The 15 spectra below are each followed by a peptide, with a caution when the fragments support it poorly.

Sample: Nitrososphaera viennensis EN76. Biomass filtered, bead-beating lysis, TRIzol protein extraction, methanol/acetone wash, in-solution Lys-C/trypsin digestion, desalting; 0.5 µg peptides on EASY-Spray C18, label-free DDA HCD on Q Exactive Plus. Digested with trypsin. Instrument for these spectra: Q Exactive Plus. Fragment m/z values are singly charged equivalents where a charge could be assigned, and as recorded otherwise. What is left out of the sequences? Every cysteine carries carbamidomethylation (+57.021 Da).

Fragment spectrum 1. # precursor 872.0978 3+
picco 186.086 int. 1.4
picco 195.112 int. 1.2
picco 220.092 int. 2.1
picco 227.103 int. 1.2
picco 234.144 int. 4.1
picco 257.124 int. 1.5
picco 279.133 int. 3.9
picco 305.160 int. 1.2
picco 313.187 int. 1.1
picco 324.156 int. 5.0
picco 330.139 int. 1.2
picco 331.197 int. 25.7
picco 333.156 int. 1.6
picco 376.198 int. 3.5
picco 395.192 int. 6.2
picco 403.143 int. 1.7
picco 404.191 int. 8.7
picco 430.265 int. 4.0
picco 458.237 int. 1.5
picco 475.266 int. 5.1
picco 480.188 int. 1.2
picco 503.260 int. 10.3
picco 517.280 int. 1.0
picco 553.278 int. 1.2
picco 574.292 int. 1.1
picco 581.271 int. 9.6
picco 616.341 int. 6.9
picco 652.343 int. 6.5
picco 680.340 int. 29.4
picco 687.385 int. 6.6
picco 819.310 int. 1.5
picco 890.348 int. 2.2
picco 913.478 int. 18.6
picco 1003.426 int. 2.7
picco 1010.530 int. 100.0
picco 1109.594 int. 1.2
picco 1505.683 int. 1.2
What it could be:
1. GGAFAVLATNNSTADDVPPEAWVPSK: 90%
Annotated peaks: y2 +SK (234.144), y3 +P (331.197), y4 +V (430.265), y8 (913.478), y9 +P (1010.530), y10 +V (1109.594), b3 +GGA (186.086), b4 +F (333.156), b5 +A (404.191), b6 +V (503.260), b7 +L (616.341), b8 +A (687.385), b16 (1505.683), y3-H2O (313.187), a4 (305.160), a5 (376.198), a6 (475.266), int(PP) (195.112), int(PE) (227.103), int(PPE) (324.156), int(TNN) (330.139), int(PPEA) (395.192), int(TADD) (403.143), int(PPEAW) (581.271), int(PPEAWV) (680.340)

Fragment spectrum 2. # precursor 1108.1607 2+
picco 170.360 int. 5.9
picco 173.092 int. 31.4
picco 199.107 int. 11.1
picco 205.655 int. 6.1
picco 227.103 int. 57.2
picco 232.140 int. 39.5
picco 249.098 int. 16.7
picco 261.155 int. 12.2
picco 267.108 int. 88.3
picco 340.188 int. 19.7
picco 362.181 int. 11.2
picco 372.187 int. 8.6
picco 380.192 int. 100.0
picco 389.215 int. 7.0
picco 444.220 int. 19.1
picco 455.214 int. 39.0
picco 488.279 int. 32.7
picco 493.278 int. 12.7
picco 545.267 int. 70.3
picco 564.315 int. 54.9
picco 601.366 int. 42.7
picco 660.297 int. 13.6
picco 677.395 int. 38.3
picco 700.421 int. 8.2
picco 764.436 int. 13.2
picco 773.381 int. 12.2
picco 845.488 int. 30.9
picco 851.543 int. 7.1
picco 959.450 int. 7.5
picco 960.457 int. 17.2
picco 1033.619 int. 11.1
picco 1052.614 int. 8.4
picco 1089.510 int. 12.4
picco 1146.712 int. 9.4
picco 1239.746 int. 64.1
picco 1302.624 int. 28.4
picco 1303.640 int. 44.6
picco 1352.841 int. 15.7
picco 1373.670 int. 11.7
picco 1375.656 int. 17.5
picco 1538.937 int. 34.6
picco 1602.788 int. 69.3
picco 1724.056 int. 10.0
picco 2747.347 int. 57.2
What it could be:
1. EHLLALSVLGIQQLVLVQNK: 98%
Annotated peaks: y2 +NK (261.155), y3 +Q (389.215), y4 +V (488.279), y5 +L (601.366), y11 (1239.746), y12 +L (1352.841), y14 +SV (1538.937), b2 +EH (267.108), b3 +L (380.192), b4 +L (493.278), b5 +A (564.315), b6 +L (677.395), b7 +S (764.436), b10 +VLG (1033.619), y3-NH3 (372.187), y9-NH3 (1052.614), b2-H2O (249.098), b3-H2O (362.181), b8-H2O (845.488)

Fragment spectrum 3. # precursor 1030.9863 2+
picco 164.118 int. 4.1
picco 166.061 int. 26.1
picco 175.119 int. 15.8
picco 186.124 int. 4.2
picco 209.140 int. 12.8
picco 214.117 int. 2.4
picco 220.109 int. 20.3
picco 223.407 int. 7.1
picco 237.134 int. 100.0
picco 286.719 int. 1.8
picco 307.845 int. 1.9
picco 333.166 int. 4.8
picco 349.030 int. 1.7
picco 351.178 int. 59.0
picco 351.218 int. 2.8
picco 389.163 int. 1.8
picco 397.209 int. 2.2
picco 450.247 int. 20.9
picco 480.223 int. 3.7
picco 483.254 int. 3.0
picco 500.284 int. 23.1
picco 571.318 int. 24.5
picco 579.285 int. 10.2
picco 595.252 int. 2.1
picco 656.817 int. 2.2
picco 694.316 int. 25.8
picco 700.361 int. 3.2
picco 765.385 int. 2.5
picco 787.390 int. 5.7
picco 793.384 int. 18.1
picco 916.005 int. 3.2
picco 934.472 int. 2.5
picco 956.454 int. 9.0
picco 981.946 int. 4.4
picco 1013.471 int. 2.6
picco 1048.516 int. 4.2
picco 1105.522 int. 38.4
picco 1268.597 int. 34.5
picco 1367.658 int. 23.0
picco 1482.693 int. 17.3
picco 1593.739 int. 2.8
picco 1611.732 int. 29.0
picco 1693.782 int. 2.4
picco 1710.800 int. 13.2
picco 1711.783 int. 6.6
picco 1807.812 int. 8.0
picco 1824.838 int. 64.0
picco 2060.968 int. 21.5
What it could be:
1. VHNVEDVYGNFSEAPVER: 99%
Annotated peaks: y1 +R (175.119), y4 +PVE (500.284), y5 +A (571.318), y6 +E (700.361), y7 +S (787.390), y8 +F (934.472), y9 +N (1048.516), y10 +G (1105.522), y11 +Y (1268.597), y12 +V (1367.658), y13 +D (1482.693), y14 +E (1611.732), y15 +V (1710.800), y16 +N (1824.838), b2 +VH (237.134), b3 +N (351.178), b4 +V (450.247), b5 +E (579.285), b6 +D (694.316), b7 +V (793.384), b8 +Y (956.454), b9 +G (1013.471), y4-NH3 (483.254), y15-NH3 (1693.782), y16-NH3 (1807.812), b3-H2O (333.166), a2 (209.140), a7 (765.385), parent (2060.968), int(NV-CO) (186.124), int(NV) (214.117), int(EAPV) (397.209), int(HNVE) (480.223)

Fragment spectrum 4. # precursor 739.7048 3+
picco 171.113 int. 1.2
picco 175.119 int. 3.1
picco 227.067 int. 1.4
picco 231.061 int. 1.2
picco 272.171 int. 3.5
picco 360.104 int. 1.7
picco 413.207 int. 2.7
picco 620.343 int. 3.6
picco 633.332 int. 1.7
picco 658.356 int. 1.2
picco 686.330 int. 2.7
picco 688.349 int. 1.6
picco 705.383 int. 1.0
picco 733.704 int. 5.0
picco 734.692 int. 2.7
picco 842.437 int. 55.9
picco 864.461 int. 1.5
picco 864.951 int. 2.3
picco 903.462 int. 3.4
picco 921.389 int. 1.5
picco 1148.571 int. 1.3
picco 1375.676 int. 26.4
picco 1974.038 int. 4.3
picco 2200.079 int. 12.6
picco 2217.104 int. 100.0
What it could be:
1. [Acetyl]-SDDIYREIILDHYRNPR: 90%
Annotated peaks: y1 +R (175.119), y2 +P (272.171), y5 +YRN (705.383), y6 +H (842.437), b3 +[Acetyl]-SDD (360.104), b7 (921.389), b11 (1375.676), b11 2+ (688.349), y6-NH3 2+ (413.207), y13-NH3 2+ (864.461), b2-H2O (227.067), parent-H2O 3+ (733.704), parent (2217.104), int(DD) (231.061)

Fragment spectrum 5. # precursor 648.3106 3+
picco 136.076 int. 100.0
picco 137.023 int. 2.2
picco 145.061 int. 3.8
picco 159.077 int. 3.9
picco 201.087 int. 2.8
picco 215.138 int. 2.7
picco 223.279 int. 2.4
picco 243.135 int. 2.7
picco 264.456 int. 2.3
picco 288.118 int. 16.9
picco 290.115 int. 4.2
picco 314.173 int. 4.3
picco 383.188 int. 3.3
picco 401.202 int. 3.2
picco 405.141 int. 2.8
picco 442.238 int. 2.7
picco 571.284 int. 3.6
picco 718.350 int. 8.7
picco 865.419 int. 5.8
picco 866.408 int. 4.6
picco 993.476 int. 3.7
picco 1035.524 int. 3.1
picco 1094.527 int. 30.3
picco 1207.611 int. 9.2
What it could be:
1. DGYSAELLTQFFESAHK: 90%
Annotated peaks: y4 (442.238), y5 +E (571.284), y6 +F (718.350), y7 +F (865.419), y8 +Q (993.476), y9 +T (1094.527), y10 +L (1207.611), b4-H2O (405.141), a2 (145.061), int(SA) (159.077), int(AE) (201.087), int(LT) (215.138), int(EL) (243.135), int(SAE) (288.118), int(AEL) (314.173), int(SAEL) (401.202), imm(Y) (136.076)

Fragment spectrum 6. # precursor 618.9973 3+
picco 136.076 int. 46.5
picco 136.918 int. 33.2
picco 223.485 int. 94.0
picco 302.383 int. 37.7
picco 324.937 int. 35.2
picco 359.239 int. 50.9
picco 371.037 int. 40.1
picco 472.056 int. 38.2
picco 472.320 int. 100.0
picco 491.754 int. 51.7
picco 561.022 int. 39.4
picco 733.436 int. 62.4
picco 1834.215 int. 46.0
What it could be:
1. IGDYLVATSAMNFLAIR: 60%
Annotated peaks: y3 +AIR (359.239), y4 +L (472.320), y6 +NF (733.436), imm(Y) (136.076)

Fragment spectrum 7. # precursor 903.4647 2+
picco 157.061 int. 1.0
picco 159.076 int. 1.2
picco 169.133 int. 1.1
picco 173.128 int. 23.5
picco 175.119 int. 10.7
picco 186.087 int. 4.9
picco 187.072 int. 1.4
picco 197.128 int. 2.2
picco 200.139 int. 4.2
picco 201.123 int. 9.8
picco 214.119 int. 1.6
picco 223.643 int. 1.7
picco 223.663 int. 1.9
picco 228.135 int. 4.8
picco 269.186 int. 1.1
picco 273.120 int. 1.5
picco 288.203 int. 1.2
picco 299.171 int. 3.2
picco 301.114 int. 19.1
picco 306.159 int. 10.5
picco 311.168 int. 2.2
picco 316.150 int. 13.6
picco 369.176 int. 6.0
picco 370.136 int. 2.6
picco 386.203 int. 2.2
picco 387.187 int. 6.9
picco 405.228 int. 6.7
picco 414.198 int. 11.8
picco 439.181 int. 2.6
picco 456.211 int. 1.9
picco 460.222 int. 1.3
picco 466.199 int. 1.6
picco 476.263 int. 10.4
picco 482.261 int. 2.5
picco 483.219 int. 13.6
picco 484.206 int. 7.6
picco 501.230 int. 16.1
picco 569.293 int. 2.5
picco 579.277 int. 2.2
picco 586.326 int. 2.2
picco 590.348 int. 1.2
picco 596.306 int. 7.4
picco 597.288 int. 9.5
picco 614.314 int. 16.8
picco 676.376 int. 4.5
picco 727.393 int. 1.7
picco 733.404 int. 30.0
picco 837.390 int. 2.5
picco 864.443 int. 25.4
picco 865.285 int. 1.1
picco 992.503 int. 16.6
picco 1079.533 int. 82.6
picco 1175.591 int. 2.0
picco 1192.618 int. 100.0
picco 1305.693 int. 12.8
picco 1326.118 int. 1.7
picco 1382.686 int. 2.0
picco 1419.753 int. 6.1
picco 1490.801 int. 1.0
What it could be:
1. SIDANILSQMGSLAVMR: 99%
Annotated peaks: y1 +R (175.119), y2 +M (306.159), y3 +V (405.228), y4 +A (476.263), y6 +SL (676.376), y7 +G (733.404), y8 +M (864.443), y9 +Q (992.503), y10 +S (1079.533), y11 +L (1192.618), y12 +I (1305.693), y13 +N (1419.753), b2 +SI (201.123), b3 +D (316.150), b4 +A (387.187), b5 +N (501.230), b6 +I (614.314), b7 +L (727.393), y11-NH3 (1175.591), b4-H2O (369.176), b5-H2O (483.219), b5-NH3 (484.206), b6-H2O (596.306), b6-NH3 (597.288), a2 (173.128), int(DA-CO) (159.076), int(AN) (186.087), int(DA) (187.072), int(NI-CO) (200.139), int(NI) (228.135), int(ANI) (299.171), int(DAN) (301.114), int(IDAN) (414.198), int(LSQM) (460.222)

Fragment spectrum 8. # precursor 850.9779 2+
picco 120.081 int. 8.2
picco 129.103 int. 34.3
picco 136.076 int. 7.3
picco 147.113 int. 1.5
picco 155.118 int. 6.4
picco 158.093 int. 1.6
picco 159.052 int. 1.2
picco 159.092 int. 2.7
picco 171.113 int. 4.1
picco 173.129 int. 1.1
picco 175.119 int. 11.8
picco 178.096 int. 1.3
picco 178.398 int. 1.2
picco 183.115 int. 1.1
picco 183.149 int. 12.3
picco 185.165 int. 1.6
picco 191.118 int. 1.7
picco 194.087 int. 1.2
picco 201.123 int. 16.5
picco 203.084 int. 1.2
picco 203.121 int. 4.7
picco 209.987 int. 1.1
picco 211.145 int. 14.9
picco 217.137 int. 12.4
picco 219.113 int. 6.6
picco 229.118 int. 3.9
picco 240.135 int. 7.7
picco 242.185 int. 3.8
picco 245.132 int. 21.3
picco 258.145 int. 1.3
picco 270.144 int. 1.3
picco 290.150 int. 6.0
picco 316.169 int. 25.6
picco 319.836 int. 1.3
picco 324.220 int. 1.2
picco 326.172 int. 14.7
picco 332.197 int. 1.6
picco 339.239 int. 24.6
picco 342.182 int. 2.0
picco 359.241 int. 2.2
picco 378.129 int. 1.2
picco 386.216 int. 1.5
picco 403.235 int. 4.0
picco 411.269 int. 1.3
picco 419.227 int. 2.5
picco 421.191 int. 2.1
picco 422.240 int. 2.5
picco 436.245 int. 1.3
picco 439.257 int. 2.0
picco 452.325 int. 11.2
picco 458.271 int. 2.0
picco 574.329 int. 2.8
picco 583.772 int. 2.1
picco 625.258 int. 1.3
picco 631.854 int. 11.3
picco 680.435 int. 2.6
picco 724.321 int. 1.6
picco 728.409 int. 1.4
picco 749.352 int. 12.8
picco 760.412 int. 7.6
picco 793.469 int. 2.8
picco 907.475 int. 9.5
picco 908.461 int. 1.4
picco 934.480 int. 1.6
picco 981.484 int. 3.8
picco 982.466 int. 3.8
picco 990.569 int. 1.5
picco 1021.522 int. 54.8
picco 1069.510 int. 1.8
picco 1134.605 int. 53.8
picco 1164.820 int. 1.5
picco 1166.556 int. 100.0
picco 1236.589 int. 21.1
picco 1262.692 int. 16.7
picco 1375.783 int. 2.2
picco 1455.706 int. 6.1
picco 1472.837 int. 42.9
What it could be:
1. DLPLKINFWNTALR: 99%
Annotated peaks: y1 +R (175.119), y3 +AL (359.241), y5 +NT (574.329), y6 +W (760.412), y7 +F (907.475), y8 +N (1021.522), y9 +I (1134.605), y10 +K (1262.692), y10 2+ (631.854), y11 +L (1375.783), y12 +P (1472.837), y13 2+ +L (793.469), b2 +DL (229.118), b3 +P (326.172), b4 +L (439.257), b6 +KI (680.435), y1-NH3 (158.093), y12-NH3 2+ (728.409), a2 (201.123), int(LP-CO) (183.149), int(LP) (211.145), int(LK) (242.185), int(PLK) (339.239), int(LPLK) (452.325), imm(F) (120.081), imm(W) (159.092)

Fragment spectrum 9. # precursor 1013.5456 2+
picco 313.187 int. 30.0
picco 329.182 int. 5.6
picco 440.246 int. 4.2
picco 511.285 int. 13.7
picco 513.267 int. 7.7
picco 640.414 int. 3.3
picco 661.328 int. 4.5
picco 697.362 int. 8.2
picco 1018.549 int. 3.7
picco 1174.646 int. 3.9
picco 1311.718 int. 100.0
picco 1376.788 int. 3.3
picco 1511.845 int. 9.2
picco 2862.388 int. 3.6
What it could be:
1. SGLAWTVPIVLDLDEQAAK: 60%
Annotated peaks: y6 (661.328), y12 (1311.718), y14 +TV (1511.845), b4 (329.182), b7-H2O (697.362)

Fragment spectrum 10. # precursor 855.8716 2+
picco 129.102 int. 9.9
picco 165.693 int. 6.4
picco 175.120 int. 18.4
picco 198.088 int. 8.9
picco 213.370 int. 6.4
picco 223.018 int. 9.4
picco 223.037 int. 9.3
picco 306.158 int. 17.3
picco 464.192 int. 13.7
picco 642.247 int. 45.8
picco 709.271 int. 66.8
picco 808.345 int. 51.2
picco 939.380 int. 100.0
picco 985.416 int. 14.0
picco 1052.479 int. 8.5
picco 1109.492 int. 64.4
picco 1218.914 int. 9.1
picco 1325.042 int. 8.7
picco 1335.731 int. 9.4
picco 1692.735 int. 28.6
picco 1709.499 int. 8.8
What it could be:
1. QSTGNNGLMVNMCER: 99%
Annotated peaks: y1 +R (175.120), y3 +CE (464.192), y5 +NM (709.271), y6 +V (808.345), y7 +M (939.380), y8 +L (1052.479), y9 +G (1109.492), b2-H2O (198.088), b7-NH3 (642.247)

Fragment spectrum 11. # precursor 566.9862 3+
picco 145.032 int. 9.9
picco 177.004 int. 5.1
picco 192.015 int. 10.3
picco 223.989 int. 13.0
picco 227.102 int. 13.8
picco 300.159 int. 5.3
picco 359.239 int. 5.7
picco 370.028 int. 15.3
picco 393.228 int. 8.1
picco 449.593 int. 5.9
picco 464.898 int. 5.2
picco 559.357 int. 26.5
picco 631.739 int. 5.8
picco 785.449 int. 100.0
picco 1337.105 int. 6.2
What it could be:
1. ADIIGMTLVPEVTLAR: 90%
Annotated peaks: y3 +LAR (359.239), y5 +VT (559.357), y7 +PE (785.449), y7 2+ (393.228), b3 +ADI (300.159), int(PE) (227.102)

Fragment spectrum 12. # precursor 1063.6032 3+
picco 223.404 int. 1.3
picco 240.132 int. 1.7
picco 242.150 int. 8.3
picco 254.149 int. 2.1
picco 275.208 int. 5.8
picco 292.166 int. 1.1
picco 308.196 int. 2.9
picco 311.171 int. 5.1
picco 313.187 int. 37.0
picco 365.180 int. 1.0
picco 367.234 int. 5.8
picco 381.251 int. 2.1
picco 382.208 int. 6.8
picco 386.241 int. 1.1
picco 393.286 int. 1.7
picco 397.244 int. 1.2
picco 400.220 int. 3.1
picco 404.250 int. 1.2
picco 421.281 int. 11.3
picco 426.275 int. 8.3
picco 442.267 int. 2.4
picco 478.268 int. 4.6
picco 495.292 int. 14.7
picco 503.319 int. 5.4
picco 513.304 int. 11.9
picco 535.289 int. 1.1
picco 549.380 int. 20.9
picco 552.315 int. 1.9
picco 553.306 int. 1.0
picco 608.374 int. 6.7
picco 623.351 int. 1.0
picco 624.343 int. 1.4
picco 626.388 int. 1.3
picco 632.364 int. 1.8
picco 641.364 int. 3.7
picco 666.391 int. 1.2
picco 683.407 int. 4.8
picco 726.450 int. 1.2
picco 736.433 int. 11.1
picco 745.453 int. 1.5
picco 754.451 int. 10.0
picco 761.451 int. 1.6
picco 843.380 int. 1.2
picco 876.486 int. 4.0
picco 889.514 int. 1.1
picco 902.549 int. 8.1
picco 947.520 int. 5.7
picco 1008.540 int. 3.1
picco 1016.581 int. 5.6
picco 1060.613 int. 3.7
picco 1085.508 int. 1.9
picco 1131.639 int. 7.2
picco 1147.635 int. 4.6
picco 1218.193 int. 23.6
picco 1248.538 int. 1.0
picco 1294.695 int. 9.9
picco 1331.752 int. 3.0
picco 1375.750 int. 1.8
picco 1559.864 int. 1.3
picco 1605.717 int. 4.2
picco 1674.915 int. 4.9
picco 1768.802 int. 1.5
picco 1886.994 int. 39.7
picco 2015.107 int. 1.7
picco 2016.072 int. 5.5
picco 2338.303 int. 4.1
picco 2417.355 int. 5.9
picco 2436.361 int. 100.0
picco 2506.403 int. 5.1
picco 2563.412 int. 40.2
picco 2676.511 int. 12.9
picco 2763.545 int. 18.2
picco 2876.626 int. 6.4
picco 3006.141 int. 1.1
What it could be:
1. ALQLSLGAPPLIKPDGANTSIALAMLEVEKK: 99%
Annotated peaks: y2 +KK (275.208), y3 +E (404.250), y4 +V (503.319), y5 +E (632.364), y6 +L (745.453), y7 +M (876.486), y8 +A (947.520), y9 +L (1060.613), y10 +A (1131.639), y12 +SI (1331.752), y12 2+ (666.391), y16 (1674.915), y18 +PD (1886.994), y19 +K (2015.107), y22 +PLI (2338.303), y23 2+ +P (1218.193), y24 +A (2506.403), y25 +G (2563.412), y26 +L (2676.511), y27 +S (2763.545), y28 +L (2876.626), b3 +ALQ (313.187), b4 +L (426.275), b5 +S (513.304), b6 +L (626.388), b7 +G (683.407), b8 +A (754.451), y3-H2O (386.241), y23-H2O (2417.355), b5-H2O (495.292), b6-H2O (608.374), b8-H2O (736.433), a8 (726.450), int(LQ) (242.150), int(PPL) (308.196), int(PPLI) (421.281), int(LQLS) (442.267), int(PPLIK) (549.380)

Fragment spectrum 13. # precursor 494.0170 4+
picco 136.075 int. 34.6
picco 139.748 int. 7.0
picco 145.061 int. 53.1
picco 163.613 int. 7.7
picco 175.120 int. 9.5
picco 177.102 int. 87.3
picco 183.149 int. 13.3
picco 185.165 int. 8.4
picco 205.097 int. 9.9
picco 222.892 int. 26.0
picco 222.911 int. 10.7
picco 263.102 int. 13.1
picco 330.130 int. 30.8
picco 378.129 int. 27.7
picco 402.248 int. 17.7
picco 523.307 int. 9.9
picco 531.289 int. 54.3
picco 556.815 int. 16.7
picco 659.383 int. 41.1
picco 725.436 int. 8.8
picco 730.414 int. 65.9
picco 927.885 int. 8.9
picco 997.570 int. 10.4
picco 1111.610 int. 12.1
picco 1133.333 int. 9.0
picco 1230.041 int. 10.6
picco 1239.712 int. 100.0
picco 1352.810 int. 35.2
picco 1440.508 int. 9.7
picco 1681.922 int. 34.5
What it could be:
1. SGFDDVIKNGPIAKEQVR: 99%
Annotated peaks: y1 +R (175.120), y3 +QV (402.248), y4 +E (531.289), y5 +K (659.383), y6 +A (730.414), y9 +GPI (997.570), y10 +N (1111.610), y11 +K (1239.712), y12 +I (1352.810), y15 +DDV (1681.922), b2 +SG (145.061), int(GF-CO) (177.102), int(GF) (205.097), int(FD) (263.102), int(DDV) (330.130), int(FDD) (378.129)

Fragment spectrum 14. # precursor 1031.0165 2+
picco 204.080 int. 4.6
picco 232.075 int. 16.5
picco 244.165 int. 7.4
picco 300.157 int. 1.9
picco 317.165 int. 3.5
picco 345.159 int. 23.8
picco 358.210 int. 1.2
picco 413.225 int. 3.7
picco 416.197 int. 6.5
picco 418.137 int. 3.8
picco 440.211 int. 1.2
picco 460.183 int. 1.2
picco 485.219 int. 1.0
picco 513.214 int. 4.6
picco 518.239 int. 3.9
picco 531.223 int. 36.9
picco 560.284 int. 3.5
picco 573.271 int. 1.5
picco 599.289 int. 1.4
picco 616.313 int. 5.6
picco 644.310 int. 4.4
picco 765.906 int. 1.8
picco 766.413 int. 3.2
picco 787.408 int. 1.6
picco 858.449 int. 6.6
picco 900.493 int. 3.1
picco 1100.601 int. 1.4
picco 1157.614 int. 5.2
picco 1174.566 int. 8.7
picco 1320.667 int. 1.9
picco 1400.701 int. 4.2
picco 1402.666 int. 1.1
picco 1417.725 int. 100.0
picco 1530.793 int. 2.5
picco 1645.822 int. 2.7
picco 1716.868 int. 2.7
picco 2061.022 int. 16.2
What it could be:
1. CAIADIPYGGGKGGIICNPK: 99%
Annotated peaks: y2 +PK (244.165), y3 +N (358.210), y4 +C (518.239), y8 (858.449), y11 +GGK (1100.601), y12 +G (1157.614), y13 +Y (1320.667), y14 +P (1417.725), y15 +I (1530.793), y15 2+ (765.906), y16 +D (1645.822), y17 +A (1716.868), b2 +CA (232.075), b3 +I (345.159), b4 +A (416.197), b5 +D (531.223), b6 +I (644.310), y14-NH3 (1400.701), b5-H2O (513.214), a2 (204.080), a3 (317.165), a6 (616.313), parent (2061.022), int(IAD) (300.157), int(ICNP) (485.219), int(PYGGGK) (560.284), y15 2+ isotope (766.413)

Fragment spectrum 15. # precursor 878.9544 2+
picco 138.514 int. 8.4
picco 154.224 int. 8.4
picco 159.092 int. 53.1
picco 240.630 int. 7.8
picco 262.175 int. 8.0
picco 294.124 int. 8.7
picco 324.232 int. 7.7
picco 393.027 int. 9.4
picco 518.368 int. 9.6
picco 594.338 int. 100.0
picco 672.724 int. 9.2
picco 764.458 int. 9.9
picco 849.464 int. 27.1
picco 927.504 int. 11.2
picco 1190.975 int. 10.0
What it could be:
1. VTWSQEVYAVPVHNK: 60%
Annotated peaks: y5 (594.338), y8 +YAV (927.504), imm(W) (159.092)